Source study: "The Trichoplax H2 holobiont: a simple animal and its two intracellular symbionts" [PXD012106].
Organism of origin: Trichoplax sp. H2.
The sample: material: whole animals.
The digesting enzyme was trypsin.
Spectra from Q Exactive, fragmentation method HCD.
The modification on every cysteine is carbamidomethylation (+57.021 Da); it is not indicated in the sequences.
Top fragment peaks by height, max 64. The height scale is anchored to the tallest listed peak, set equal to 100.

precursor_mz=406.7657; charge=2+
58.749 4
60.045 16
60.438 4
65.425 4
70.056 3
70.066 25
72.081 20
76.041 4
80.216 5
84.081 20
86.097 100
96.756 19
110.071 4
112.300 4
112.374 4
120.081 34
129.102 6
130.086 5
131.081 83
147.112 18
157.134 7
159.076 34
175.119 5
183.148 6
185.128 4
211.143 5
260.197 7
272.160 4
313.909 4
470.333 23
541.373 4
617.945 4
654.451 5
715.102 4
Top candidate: SALAPIIK [very strong, 99%]
Molecular formula: C38H69N9O10; Theoretical neutral mass: 811.5167 Da; Precursor error: +0.1 ppm; Bond coverage: 5 of 7; Protein match: Intraflagellar transport protein 81 homolog (TRIADDRAFT_19806, B3RM19)
Fragment ions:
58.749 4 unknown
60.045 16 a1
60.438 4 unknown
65.425 4 unknown
70.056 3 unknown
70.066 25 immonium P
72.081 20 unknown
76.041 4 unknown
80.216 5 unknown
84.081 20 immonium K-NH3
86.097 100 immonium L/I
96.756 19 unknown
110.071 4 unknown
112.300 4 unknown
112.374 4 unknown
120.081 34 unknown
129.102 6 y1-H2O
130.086 5 y1-NH3
131.081 83 a2
147.112 18 y1
157.134 7 int AL-CO
159.076 34 b2
175.119 5 unknown
183.148 6 int PI-CO
185.128 4 int AL
211.143 5 int PI
260.197 7 y2
272.160 4 b3
313.909 4 unknown
470.333 23 y4
541.373 4 y5
617.945 4 unknown
654.451 5 y6
715.102 4 unknown